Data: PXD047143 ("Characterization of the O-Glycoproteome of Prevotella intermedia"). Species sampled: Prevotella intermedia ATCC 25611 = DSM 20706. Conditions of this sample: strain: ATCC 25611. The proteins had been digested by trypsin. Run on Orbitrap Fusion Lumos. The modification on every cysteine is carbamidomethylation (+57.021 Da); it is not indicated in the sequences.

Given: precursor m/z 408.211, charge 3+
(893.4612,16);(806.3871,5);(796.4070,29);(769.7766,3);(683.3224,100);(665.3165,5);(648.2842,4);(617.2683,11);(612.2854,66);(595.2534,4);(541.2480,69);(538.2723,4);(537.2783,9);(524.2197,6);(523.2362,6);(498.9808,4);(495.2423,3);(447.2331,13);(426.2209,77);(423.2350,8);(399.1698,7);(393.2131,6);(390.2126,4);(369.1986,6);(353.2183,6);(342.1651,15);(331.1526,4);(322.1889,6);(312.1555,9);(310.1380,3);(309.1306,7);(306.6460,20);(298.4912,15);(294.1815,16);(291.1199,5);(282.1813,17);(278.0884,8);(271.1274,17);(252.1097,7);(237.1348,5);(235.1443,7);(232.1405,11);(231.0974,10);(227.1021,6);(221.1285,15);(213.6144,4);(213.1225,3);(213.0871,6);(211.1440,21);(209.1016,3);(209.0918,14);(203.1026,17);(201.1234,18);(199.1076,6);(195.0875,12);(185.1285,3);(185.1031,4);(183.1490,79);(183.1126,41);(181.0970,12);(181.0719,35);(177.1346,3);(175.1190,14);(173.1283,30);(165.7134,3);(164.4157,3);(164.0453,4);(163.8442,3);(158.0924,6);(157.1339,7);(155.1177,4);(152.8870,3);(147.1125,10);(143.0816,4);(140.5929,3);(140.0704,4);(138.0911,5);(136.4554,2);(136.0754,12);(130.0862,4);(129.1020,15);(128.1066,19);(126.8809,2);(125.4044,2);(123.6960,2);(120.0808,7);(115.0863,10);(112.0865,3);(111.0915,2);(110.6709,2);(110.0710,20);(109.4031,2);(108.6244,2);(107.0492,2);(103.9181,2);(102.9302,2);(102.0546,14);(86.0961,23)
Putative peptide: VTEPIAAN[Deamidated]GHGR, probability 0.99
Modifications: deamidation on N8
Molecular formula: C51H83N17O18
Calculated mass: 1221.6102 Da
Share of listed intensity explained: 73%
Bonds covered: 10 of 11
Precursor neutral mass: 1221.611 Da
Annotated peaks: 175.12 y_1, 232.14 y_2, 369.20 y_3, 185.10 y_3 2+, 426.22 y_4, 213.61 y_4 2+, 541.25 y_5, 271.13 y_5 2+, 612.29 y_6, 306.65 y_6 2+, 683.32 y_7, 342.17 y_7 2+, 796.41 y_8, 893.46 y_9, 447.23 y_9 2+, 298.49 y_9 3+, 201.12 b_2, 158.09 y_1-NH3, 524.22 y_5-NH3, 595.25 y_6-NH3, 183.11 b_2-H2O, 312.16 b_3-H2O, 173.13 a_2, 115.09 internal-AA-CO, 143.08 internal-AA, 157.13 internal-IA-CO, 183.15 internal-PI-CO, 185.13 internal-IA, 195.09 internal-GH, 199.11 internal-EP-CO, 203.10 internal-TE-CO, 209.09 internal-EP-H2O, 211.14 internal-PI, 213.09 internal-TE-H2O, 227.10 internal-EP, 231.10 internal-TE, 252.11 internal-GHG, 282.18 internal-PIA, 353.22 internal-PIAA, 86.10 imm. L/I, 102.05 imm. E, 110.07 imm. H, 112.09 imm. R-NH3